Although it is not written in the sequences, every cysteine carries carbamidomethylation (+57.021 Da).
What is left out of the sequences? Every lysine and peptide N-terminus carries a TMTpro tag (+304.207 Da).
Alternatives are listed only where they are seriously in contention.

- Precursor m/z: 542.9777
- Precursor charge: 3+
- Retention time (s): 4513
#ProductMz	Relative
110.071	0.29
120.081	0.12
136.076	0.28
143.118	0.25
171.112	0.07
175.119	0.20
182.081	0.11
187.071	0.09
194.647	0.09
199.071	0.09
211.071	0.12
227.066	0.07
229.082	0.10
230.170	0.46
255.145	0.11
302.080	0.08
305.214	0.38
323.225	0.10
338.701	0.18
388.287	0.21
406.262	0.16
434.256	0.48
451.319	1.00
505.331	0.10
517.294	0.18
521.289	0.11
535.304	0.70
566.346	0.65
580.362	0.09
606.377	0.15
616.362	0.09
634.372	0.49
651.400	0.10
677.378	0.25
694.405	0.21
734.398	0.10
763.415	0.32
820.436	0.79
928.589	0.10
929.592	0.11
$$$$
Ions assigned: {"451.32": "y1 +K", "566.35": "y2 +D", "694.41": "y3 +Q", "434.26": "b1 +E", "535.30": "b2 +T", "634.37": "b3 +V", "763.42": "b4 +E", "820.44": "b5 +G", "677.38": "y3-NH3", "338.70": "y3-H2O++", "517.29": "b2-H2O", "616.36": "b3-H2O", "406.26": "a1", "606.38": "a3", "143.12": "int. GL-CO", "171.11": "int. GL", "187.07": "int. EG", "305.21": "tag ion"}
Rank 1: ETVEGLQDK (99%)
Modifications: only the fixed ones
Precursor mass error: -0.5 ppm
Matched intensity: 67%
Backbone bonds with an ion: 8 of 8
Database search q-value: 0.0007
Order taken from the database: none

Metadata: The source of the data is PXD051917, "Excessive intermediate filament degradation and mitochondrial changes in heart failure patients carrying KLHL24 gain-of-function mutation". Sample organism: Homo sapiens. The proteins underwent trypsin digestion. MS instrument: Orbitrap Exploris 480 | fragmentation: HCD.